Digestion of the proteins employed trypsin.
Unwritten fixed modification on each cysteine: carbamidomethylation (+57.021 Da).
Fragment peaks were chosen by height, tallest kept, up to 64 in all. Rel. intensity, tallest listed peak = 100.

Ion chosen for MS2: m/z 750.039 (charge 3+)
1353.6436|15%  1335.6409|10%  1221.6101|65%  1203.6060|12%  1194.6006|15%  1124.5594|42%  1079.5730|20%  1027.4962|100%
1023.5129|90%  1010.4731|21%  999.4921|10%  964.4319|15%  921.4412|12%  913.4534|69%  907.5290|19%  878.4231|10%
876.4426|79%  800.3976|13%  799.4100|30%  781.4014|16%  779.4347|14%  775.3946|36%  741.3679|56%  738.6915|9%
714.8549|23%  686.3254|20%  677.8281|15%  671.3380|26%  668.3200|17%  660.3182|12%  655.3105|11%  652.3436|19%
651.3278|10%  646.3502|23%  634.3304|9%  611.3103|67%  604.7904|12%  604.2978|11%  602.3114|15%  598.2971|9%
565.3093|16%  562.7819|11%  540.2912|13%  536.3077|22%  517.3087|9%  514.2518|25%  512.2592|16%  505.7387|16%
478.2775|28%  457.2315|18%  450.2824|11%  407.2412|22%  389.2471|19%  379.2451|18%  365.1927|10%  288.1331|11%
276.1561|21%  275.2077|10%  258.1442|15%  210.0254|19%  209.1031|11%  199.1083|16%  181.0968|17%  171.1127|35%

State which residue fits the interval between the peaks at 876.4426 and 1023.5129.
Difference 147.0703, in line with phenylalanine (F) (residue mass 147.0684).

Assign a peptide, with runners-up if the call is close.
{"IGVHASSFNNPTFTEEQNKK": "confident"}

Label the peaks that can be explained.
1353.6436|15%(unknown)  1335.6409|10%(unknown)  1221.6101|65%(y10)  1203.6060|12%(y10-H2O)  1194.6006|15%(unknown)  1124.5594|42%(b11)  1079.5730|20%(unknown)  1027.4962|100%(b10)
1023.5129|90%(y8)  1010.4731|21%(b10-NH3)  999.4921|10%(unknown)  964.4319|15%(unknown)  921.4412|12%(y16^2)  913.4534|69%(b9)  907.5290|19%(unknown)  878.4231|10%(unknown)
876.4426|79%(y7)  800.3976|13%(unknown)  799.4100|30%(b8)  781.4014|16%(b8-H2O)  779.4347|14%(unknown)  775.3946|36%(y6)  741.3679|56%(unknown)  738.6915|9%(unknown)
714.8549|23%(unknown)  686.3254|20%(unknown)  677.8281|15%(b13-H2O^2)  671.3380|26%(unknown)  668.3200|17%(unknown)  660.3182|12%(y17^3)  655.3105|11%(unknown)  652.3436|19%(b7)
651.3278|10%(unknown)  646.3502|23%(y5)  634.3304|9%(b7-H2O)  611.3103|67%(y10^2)  604.7904|12%(b12-NH3^2)  604.2978|11%(b12-H2O^2)  602.3114|15%(unknown)  598.2971|9%(unknown)
565.3093|16%(b6)  562.7819|11%(b11^2)  540.2912|13%(unknown)  536.3077|22%(unknown)  517.3087|9%(y4)  514.2518|25%(b10^2)  512.2592|16%(y8^2)  505.7387|16%(b10-NH3^2)
478.2775|28%(b5)  457.2315|18%(b9^2)  450.2824|11%(a5)  407.2412|22%(b4)  389.2471|19%(y3)  379.2451|18%(a4)  365.1927|10%(internal GVHA)  288.1331|11%(unknown)
276.1561|21%(unknown)  275.2077|10%(y2)  258.1442|15%(unknown)  210.0254|19%(unknown)  209.1031|11%(internal HA)  199.1083|16%(internal PT)  181.0968|17%(internal PT-H2O)  171.1127|35%(b2)